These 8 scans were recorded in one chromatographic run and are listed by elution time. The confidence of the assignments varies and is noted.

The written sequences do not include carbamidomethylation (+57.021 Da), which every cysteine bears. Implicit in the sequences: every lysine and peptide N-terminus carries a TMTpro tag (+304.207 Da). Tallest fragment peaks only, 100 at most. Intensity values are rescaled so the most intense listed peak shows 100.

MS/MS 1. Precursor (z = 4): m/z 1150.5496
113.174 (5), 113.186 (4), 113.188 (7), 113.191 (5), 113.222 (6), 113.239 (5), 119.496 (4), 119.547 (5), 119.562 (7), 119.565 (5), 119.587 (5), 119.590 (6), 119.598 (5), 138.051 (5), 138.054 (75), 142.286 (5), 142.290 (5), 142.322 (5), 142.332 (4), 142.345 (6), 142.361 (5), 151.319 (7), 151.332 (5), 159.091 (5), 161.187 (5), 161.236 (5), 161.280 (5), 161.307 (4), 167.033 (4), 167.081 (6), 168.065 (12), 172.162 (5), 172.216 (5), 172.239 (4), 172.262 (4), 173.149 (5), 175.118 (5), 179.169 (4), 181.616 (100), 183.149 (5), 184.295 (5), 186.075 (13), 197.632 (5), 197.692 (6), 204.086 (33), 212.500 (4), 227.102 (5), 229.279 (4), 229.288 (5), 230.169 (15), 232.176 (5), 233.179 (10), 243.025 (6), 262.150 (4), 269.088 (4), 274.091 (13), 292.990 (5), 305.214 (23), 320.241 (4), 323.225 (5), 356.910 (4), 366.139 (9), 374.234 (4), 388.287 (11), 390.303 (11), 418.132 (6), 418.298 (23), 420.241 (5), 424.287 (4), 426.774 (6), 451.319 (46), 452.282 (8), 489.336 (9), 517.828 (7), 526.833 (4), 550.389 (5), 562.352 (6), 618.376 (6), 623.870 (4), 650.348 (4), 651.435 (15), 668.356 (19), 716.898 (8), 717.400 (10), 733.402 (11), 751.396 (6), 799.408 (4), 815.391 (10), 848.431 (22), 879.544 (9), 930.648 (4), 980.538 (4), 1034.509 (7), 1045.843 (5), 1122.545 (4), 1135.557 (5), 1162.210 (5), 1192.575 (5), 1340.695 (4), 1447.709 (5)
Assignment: LAEDDWTGMES[Phospho]EEENKKDDEEMDIDTVK at M+1
ID confidence: 80%
Also possible: LAEDDWTGMES[Phospho]EEEN[Deamidated]KKDDEEMDIDTVK, probability 10%
The extra dalton could be deamidation or an isotope peak.
Ion assignments (first sequence): y1 451.32 | y2 550.39 | y3 651.44 | y5 879.54 | b1 418.30 | b2 489.34 | b3 618.38 | b4 733.40 | b5 848.43 | b6 1034.51 | b7 1135.56 | b8 1192.58 | a1 390.30 | Imm-W 159.09 | whole tag 305.21

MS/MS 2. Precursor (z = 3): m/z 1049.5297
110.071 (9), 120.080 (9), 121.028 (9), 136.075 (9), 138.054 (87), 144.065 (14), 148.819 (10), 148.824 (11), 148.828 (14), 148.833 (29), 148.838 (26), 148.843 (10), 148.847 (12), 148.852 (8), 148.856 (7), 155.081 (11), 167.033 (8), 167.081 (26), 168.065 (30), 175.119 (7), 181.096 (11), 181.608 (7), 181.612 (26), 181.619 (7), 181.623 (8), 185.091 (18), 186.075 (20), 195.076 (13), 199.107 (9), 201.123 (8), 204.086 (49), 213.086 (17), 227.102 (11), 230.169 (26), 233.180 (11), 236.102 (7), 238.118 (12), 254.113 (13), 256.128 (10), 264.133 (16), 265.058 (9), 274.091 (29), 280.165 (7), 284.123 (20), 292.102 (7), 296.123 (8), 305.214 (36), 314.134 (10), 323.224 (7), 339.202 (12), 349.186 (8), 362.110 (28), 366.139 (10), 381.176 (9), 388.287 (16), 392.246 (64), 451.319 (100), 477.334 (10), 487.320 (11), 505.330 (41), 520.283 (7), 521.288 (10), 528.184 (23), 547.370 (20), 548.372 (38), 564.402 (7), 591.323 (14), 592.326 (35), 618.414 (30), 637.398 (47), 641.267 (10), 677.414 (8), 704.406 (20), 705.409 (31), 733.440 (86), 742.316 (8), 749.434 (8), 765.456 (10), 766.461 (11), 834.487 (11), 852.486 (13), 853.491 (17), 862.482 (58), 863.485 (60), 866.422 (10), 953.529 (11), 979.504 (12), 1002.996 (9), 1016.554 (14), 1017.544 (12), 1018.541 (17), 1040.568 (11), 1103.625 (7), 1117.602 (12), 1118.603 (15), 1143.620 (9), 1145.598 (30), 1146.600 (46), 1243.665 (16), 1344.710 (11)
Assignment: SILDEPGEPPS[Phospho]PSLTTTSTSQWK
ID confidence: 45%
Also possible: SILDEPGEPPSPSLT[Phospho]TTSTSQWK, probability 15%; SILDEPGEPPSPSLTT[Phospho]TSTSQWK, probability 15%; SILDEPGEPPSPSLTTT[Phospho]STSQWK, probability 15%; anything else, probability 10%
Too few site-determining ions to place the modification firmly.
Ion assignments (first sequence): y1 451.32 | y2 637.40 | y3 765.46 | y4 852.49 | y5 953.53 | y6 1040.57 | b1 392.25 | b2 505.33 | b3 618.41 | b4 733.44 | b5 862.48 | b7 1016.55 | b8 1145.60 | b2-H2O 487.32 | a2 477.33 | a5 834.49 | a8 1117.60 | internal EPG 284.12 | internal PPS[Phospho] 362.11 | internal PGEP 381.18 | whole tag 305.21 | b5 isotope 863.49 | a8 isotope 1118.60

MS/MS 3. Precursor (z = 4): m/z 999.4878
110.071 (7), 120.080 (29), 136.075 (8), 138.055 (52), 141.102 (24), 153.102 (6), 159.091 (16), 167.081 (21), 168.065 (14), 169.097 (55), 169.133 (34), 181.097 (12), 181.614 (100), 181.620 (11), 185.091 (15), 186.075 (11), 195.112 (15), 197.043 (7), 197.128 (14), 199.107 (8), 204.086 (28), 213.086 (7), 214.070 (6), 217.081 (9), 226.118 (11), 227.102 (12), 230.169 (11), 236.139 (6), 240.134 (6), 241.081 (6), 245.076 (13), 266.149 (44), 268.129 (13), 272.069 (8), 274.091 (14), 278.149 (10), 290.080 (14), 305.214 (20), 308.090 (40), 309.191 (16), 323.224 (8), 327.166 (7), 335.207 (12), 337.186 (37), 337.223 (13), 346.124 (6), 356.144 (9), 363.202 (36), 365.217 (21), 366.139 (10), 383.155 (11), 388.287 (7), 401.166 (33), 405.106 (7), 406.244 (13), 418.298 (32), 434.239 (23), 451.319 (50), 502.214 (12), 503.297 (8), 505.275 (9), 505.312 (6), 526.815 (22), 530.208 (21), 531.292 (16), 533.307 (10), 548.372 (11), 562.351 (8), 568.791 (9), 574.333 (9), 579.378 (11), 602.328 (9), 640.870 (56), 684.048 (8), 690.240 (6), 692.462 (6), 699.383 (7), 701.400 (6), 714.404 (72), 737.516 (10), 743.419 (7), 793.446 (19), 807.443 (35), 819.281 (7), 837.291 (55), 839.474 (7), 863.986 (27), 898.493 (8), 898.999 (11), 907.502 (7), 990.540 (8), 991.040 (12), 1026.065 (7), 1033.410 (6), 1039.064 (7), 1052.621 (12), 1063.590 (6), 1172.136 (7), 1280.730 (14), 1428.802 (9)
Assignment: KAEDLDFWLSTT[Phospho]PPPAPAPAPAPVPSTDECE
ID confidence: 65%
Also possible: KAEDLDFWLST[Phospho]TPPPAPAPAPAPVPSTDECE, probability 15%; KAEDLDFWLS[Phospho]TTPPPAPAPAPAPVPSTDECE, probability 10%
Too few site-determining ions to place the modification firmly.
Ion assignments (first sequence): y2 308.09 | y7 837.29 | y9 1033.41 | b1 737.52 | b4 1052.62 | b4++ 526.82 | b6 1280.73 | b6++ 640.87 | b7++ 714.40 | b8++ 807.44 | b9++ 863.99 | b10++ 907.50 | y2-H2O 290.08 | y7-H2O 819.28 | b10-H2O++ 898.49 | internal APA 240.13 | internal PPA 266.15 | internal PAPA 337.19 | internal TDE 346.12 | internal PPPA 363.20 | internal PAPV 365.22 | internal PSTD 401.17 | internal DEC 405.11 | internal PPAPA 434.24 | internal PAPAPA 505.28 | internal PSTDE 530.21 | internal PPPAPA 531.29 | internal PAPAPV 533.31 | internal PSTDEC 690.24 | Imm-F 120.08 | Imm-W 159.09 | whole tag 305.21 | b10-H2O++ isotope 899.00

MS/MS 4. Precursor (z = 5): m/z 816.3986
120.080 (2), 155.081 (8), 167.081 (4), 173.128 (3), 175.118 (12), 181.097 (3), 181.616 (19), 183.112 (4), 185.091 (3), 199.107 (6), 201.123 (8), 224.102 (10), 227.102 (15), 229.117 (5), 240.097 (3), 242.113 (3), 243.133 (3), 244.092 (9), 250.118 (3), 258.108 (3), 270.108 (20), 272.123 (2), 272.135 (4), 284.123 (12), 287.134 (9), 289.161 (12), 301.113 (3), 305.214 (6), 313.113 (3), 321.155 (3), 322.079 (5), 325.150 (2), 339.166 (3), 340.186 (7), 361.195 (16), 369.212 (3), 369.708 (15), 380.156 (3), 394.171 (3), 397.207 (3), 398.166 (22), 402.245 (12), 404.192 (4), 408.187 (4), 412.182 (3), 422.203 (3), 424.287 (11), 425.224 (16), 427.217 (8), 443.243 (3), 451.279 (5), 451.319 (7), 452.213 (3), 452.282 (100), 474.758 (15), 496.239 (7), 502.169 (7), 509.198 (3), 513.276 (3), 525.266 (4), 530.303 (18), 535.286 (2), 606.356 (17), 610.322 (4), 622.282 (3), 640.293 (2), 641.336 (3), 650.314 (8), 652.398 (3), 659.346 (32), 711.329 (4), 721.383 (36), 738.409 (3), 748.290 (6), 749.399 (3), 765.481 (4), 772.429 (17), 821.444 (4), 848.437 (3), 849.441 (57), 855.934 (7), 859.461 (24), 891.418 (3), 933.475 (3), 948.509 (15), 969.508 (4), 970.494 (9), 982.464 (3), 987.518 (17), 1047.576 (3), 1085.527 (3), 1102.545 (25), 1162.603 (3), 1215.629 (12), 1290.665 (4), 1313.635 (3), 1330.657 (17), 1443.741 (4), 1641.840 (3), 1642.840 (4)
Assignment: FPGDQVVN[Deamidated]GAGPELSTGPSPGS[Phospho]PTLDIDQSIEQLNR
ID confidence: 90%
Error: +0.6 ppm | Explained intensity: 76% | Order not shown by the fragments: P2-G3, G9-A10, G11-S22, P23-T24
Ion assignments: y1 175.12 | y2 289.16 | y3 402.25 | y4 530.30 | y5 659.35 | y6 772.43 | y7 859.46 | y8 987.52 | y9 1102.55 | y10 1215.63 | y11 1330.66 | y12 1443.74 | y14 1641.84 | b1 452.28 | b3 606.36 | b4 721.38 | b5 849.44 | b6 948.51 | b7 1047.58 | b8 1162.60 | b10 1290.67 | y2-NH3 272.14 | y4-NH3 513.28 | y5-H2O 641.34 | y8-H2O 969.51 | y8-NH3 970.49 | y9-NH3 1085.53 | y11-NH3 1313.64 | y15-H3PO4++ 855.93 | a1 424.29 | a5 821.44 | internal PG 155.08 | internal PS-H2O 167.08 | internal LS-CO 173.13 | internal PT-H2O 181.10 | internal LS-H2O 183.11 | internal PS 185.09 | internal PT 199.11 | internal LS 201.12 | internal GPS-H2O 224.10 | internal PE 227.10 | internal LD 229.12 | internal EQ-H2O 240.10 | internal GPS 242.11 | internal EL 243.13 | internal DQ 244.09 | internal EQ 258.11 | internal PGD 270.11 | internal VN[Deamidated]G 272.12 | internal GPE 284.12 | internal GDQ 301.11 | internal PGS[Phospho] 322.08 | internal GPSP 339.17 | internal PEL 340.19 | internal GPEL 397.21 | internal PGDQ 398.17 | internal PELS 427.22 | Imm-F 120.08 | whole tag 305.21 | y14 isotope 1642.84

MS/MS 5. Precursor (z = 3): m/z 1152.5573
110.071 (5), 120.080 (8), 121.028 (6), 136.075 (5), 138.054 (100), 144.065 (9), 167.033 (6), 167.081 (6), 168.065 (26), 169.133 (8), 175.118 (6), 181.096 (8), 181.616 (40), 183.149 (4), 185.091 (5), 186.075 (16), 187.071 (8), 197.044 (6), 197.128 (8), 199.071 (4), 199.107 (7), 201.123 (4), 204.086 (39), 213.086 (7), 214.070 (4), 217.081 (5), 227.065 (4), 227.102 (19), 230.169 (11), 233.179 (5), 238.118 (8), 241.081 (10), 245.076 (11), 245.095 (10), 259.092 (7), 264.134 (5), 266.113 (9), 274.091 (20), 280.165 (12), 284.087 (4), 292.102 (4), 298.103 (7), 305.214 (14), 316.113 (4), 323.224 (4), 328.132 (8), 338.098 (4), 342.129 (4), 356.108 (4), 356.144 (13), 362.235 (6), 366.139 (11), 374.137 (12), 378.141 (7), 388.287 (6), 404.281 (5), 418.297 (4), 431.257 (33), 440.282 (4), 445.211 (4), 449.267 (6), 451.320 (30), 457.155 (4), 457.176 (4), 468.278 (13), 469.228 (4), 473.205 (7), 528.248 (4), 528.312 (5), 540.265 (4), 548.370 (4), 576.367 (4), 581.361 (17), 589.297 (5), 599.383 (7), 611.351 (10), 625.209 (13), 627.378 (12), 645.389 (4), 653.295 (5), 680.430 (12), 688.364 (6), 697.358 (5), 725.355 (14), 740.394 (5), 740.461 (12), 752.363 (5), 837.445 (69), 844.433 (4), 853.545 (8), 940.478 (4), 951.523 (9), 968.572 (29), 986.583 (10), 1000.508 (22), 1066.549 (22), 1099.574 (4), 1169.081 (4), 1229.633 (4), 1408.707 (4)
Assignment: GS[Phospho]PVLLDPEELAPVT[Phospho]PM[Oxidation]EVYPECK at M+1
ID confidence: 99%
Explained intensity: 35% | Order not shown by the fragments: S2-V4, P8-E18
Ion assignments: y1 451.32 | y2 611.35 | y3 740.39 | y4 837.45 | y5 1000.51 | y6 1099.57 | b1 362.24 | b4 725.36 | b6 951.52 | b7 1066.55 | y9-CH4SO 1408.71 | b2-H3PO4 431.26 | b3-H3PO4 528.31 | b4-H3PO4 627.38 | b5-H3PO4 740.46 | b6-H3PO4 853.55 | b7-H3PO4 968.57 | a4 697.36 | internal DPE 342.13 | internal PEE 356.14 | internal PM[Oxidation]E 374.14 | internal PVT[Phospho] 378.14 | internal PEEL 469.23 | internal PM[Oxidation]EV 473.21 | internal PEELA 540.27 | Imm-Y 136.08 | whole tag 305.21

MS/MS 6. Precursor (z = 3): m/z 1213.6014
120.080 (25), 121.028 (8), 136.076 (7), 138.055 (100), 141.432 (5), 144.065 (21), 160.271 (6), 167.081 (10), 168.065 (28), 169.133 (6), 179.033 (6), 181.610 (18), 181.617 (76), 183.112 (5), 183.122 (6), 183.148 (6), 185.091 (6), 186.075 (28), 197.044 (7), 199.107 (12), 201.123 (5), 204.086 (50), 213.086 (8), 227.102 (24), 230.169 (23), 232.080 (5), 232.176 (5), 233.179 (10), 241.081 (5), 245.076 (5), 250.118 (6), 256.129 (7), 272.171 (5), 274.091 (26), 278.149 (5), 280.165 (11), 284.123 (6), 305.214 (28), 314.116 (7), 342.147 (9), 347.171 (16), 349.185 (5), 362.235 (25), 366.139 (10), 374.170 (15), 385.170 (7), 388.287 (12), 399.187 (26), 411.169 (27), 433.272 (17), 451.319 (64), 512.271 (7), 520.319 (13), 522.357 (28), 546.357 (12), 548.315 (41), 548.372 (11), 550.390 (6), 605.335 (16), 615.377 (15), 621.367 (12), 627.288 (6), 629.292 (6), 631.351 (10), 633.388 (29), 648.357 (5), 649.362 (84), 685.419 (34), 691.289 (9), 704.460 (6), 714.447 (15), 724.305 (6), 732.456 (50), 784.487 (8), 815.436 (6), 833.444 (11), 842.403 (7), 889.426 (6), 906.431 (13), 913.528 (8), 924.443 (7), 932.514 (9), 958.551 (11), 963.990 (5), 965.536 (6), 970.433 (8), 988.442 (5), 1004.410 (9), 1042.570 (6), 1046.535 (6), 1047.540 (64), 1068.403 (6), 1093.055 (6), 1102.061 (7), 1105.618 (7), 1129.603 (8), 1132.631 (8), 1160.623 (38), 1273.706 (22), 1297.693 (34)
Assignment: GWTPSVDLLPPM[Oxidation]S[Phospho]PLSFDPASEEVYAK at M+1
ID confidence: 80%
Also possible: GWTPSVDLLPPM[Oxidation]SPLS[Phospho]FDPASEEVYAK at M+1, probability 20%
Too few site-determining ions to place the modification firmly.
Ion assignments (first sequence): y1 451.32 | y2 522.36 | y3 685.42 | y4 784.49 | y5 913.53 | y6 1042.57 | y7 1129.60 | y9 1297.69 | b1 362.24 | b2 548.32 | b3 649.36 | b5 833.44 | b6 932.51 | b7 1047.54 | b8 1160.62 | b9 1273.71 | b3-H2O 631.35 | b5-H2O 815.44 | a2 520.32 | a3 621.37 | a8 1132.63 | internal PAS 256.13 | internal DPA 284.12 | internal PPM[Oxidation] 342.15 | internal PASE 385.17 | internal PSVD 399.19 | internal PSVDL 512.27 | Imm-F 120.08 | Imm-Y 136.08 | whole tag 305.21

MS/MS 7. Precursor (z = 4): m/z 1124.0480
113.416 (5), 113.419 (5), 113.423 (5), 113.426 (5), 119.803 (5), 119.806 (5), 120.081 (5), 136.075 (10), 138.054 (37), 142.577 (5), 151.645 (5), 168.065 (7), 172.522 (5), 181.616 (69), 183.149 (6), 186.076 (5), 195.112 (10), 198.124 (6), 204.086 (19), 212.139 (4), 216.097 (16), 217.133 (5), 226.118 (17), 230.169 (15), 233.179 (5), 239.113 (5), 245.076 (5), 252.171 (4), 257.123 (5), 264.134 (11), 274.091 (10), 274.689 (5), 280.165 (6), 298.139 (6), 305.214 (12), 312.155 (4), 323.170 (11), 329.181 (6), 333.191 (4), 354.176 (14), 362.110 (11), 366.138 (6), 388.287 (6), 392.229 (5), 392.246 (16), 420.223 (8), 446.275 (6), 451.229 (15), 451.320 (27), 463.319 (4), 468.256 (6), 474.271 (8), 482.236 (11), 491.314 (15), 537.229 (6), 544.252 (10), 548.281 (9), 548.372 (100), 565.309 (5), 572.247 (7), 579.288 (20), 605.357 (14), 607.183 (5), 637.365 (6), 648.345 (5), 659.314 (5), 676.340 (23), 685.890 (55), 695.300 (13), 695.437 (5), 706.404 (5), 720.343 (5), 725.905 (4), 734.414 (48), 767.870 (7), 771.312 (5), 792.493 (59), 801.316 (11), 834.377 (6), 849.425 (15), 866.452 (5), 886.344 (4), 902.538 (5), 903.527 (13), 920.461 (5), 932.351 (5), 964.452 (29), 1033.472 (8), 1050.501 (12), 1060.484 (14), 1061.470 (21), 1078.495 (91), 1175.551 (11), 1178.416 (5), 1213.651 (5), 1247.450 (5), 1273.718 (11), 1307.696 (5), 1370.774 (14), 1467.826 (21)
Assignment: SVNEDDNPPS[Phospho]PIGGDMMDSLISQLQPPPQQQPFPK at M+1
ID confidence: 70%
Also possible: SVNEDDNPPSPIGGDMMDS[Phospho]LISQLQPPPQQQPFPK at M+1, probability 10%; SVNEDDNPPSPIGGDMMDSLIS[Phospho]QLQPPPQQQPFPK at M+1, probability 10%
Too few site-determining ions to place the modification firmly.
Ion assignments (first sequence): y1 451.32 | y2 548.37 | y2++ 274.69 | y3 695.44 | y4 792.49 | y8 1273.72 | y8++ 637.37 | y9 1370.77 | y9++ 685.89 | y10 1467.83 | y20++ 1307.70 | b1 392.25 | b2 491.31 | b3 605.36 | b5 849.43 | b6 964.45 | b7 1078.50 | b8 1175.55 | y5-NH3 903.53 | y10-NH3++ 725.91 | b7-H2O 1060.48 | b7-NH3 1061.47 | a2 463.32 | a7 1050.50 | internal PP 195.11 | internal QP-CO 198.12 | internal SQ 216.10 | internal QP 226.12 | internal ED 245.08 | internal QQ 257.12 | internal QPP 323.17 | internal ISQ 329.18 | internal PQQ 354.18 | internal PPS[Phospho] 362.11 | internal QPPP 420.22 | internal PPQQ 451.23 | internal PQQQ 482.24 | internal PPPQQ 548.28 | internal PPS[Phospho]PI 572.25 | internal PPQQQ 579.29 | internal PPPQQQ 676.34 | Imm-F 120.08 | whole tag 305.21

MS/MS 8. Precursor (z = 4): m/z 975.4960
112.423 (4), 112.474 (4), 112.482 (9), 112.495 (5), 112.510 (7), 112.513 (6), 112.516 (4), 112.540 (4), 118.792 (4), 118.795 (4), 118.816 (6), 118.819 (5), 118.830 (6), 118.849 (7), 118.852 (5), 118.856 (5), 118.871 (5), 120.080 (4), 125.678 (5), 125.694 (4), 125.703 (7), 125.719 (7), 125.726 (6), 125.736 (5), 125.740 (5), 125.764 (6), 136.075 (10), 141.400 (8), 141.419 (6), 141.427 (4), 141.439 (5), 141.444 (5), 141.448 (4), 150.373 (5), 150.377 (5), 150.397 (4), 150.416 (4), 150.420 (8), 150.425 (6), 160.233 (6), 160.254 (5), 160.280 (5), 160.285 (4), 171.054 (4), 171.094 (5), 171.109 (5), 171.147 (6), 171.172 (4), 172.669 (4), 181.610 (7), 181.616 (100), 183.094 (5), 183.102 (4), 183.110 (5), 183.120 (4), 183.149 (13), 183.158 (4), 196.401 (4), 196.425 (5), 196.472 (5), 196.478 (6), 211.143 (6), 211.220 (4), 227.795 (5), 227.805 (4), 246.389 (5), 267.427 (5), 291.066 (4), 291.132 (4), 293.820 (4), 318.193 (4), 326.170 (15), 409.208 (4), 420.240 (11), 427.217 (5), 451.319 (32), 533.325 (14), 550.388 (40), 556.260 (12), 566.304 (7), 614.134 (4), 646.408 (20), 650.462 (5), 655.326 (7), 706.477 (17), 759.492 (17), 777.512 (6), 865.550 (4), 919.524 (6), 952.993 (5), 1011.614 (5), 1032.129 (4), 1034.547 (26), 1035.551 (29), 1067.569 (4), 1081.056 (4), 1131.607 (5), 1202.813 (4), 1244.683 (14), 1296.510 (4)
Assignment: DILLCDPIPLDTEVTALS[Phospho]EDEYFSAGVVK at M+1
ID confidence: 25%
Also possible: DILLCDPIPLDTEVTALSEDEY[Phospho]FSAGVVK at M+1, probability 25%; DILLCDPIPLDT[Phospho]EVTALSEDEYFSAGVVK at M+1, probability 20%; DILLCDPIPLDTEVT[Phospho]ALSEDEYFSAGVVK at M+1, probability 20%
Too few site-determining ions to place the modification firmly.
Ion assignments (first sequence): y1 451.32 | y2 550.39 | y4 706.48 | y5 777.51 | y7 1011.61 | b1 420.24 | b2 533.33 | b3 646.41 | b4 759.49 | b5 919.52 | b6 1034.55 | b7 1131.61 | b8 1244.68 | internal DPI 326.17 | internal PLDT 427.22 | internal PLDTE 556.26 | internal PLDTEV 655.33 | Imm-F 120.08 | Imm-Y 136.08 | b6 isotope 1035.55

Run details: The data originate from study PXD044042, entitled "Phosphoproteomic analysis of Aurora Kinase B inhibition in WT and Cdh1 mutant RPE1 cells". organism=Homo sapiens. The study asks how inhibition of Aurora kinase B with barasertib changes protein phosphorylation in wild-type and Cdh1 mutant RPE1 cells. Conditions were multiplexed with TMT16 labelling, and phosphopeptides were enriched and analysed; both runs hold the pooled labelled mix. The sample: strain: RPE1; material: cells; tmt mix: wild type and Cdh1 mutant, barasertib and untreated. The peptides result from digestion with trypsin. The measurements used Orbitrap Eclipse as the mass spectrometer and HCD for fragmentation.